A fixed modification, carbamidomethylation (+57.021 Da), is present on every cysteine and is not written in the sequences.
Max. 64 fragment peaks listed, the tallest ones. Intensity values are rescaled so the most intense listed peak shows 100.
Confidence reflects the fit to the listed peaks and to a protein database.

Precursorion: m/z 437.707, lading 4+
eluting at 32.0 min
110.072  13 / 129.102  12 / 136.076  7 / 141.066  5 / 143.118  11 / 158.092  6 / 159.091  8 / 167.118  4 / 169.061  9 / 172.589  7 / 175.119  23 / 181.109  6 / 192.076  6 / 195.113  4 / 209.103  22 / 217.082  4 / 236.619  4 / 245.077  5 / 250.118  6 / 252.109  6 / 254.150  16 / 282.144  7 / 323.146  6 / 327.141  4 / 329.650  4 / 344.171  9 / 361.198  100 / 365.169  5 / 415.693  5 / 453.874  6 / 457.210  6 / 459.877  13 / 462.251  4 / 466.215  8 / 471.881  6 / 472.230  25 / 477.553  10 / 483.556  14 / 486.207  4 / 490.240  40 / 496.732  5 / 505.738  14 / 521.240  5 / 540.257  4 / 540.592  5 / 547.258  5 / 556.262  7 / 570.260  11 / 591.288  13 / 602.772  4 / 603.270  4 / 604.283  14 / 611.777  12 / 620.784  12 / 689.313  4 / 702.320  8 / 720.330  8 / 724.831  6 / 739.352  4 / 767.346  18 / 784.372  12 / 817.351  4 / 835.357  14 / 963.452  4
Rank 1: EGIAHNYKN(+0.98)ETEWR
Est. probability: 99%
Modifications: deamidation on N9
Elemental formula: C76H110N22O26
Intensity explained: 74%
Backbone bonds with an ion: 11 of 13
From protein: Ectonucleotide pyrophosphatase/phosphodiesterase family member 7 (ENPP7, Q6UWV6)
Protein's organism: Homo sapiens
Ion assignments:
| m/z | ion |
|---|---|
| 110.072 | imm(H) |
| 136.076 | imm(Y) |
| 158.092 | y1-NH3 |
| 159.091 | imm(W) |
| 169.061 | b2-H2O |
| 172.589 | y2-NH3++ |
| 175.119 | y1 |
| 181.109 | internal-AH-CO |
| 209.103 | internal-AH |
| 217.082 | internal-N(+0.98)E-CO |
| 236.619 | y3-H2O++ |
| 245.077 | internal-N(+0.98)E |
| 252.109 | internal-HN |
| 282.144 | b3-H2O |
| 323.146 | internal-AHN |
| 344.171 | y2-NH3 |
| 361.198 | y2 |
| 459.877 | y10+++ |
| 472.230 | y3-H2O |
| 483.556 | y11+++ |
| 486.207 | internal-AHNY |
| 490.240 | y3 |
| 505.738 | b9-H2O++ |
| 540.257 | y13+++ |
| 540.592 | y13+++ isotope |
| 570.260 | b10-H2O++ |
| 591.288 | y4 |
| 604.283 | b6-H2O |
| 611.777 | y9-H2O++ |
| 620.784 | y9++ |
| 689.313 | y10++ |
| 702.320 | y5-H2O |
| 720.330 | y5 |
| 724.831 | y11++ |
| 767.346 | b7-H2O |
| 817.351 | y6-H2O |
| 835.357 | y6 |
| 963.452 | y7 |

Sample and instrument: Species sampled: Homo sapiens. Enzymatic digestion was performed using trypsin. Fragmented by HCD.